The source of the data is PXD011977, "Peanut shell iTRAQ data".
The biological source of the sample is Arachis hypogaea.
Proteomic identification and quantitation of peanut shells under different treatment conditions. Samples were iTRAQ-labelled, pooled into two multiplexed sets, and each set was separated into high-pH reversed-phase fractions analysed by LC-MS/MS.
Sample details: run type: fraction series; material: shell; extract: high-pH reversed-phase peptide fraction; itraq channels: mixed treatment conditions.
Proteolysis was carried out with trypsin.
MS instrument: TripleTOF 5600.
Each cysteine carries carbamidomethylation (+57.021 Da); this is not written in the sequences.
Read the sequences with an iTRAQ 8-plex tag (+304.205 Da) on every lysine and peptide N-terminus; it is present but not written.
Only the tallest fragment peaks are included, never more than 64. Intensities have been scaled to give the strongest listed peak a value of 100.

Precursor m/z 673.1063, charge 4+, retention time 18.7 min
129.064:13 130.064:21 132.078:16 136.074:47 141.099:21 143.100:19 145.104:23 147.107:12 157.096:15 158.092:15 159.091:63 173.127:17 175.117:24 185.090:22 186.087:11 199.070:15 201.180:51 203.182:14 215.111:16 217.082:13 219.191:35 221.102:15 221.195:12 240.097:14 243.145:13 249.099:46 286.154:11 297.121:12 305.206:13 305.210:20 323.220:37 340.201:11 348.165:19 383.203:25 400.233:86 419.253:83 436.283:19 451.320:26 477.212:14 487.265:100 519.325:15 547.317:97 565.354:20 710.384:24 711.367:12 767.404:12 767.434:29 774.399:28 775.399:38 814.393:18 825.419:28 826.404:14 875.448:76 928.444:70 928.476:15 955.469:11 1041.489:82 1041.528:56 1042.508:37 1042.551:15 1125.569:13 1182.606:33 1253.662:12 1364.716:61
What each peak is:
mz,ion
451.320,y1 +K
565.354,y2 +N
340.201,y3 2+ +N
955.469,b6
1125.569,b8 +LG
1182.606,b9 +G
774.399,y12-NH3 2+
305.210,whole tag
Candidate: Q(-17.03)HVESSLGGVTVEEAISNNK
How sure: 20%
Alternative assignments: QHVESSLGGVTVEEAISN(-17.03)NK, 10%
These differ only in where the modification sits.
Measured neutral mass: 2688.396 Da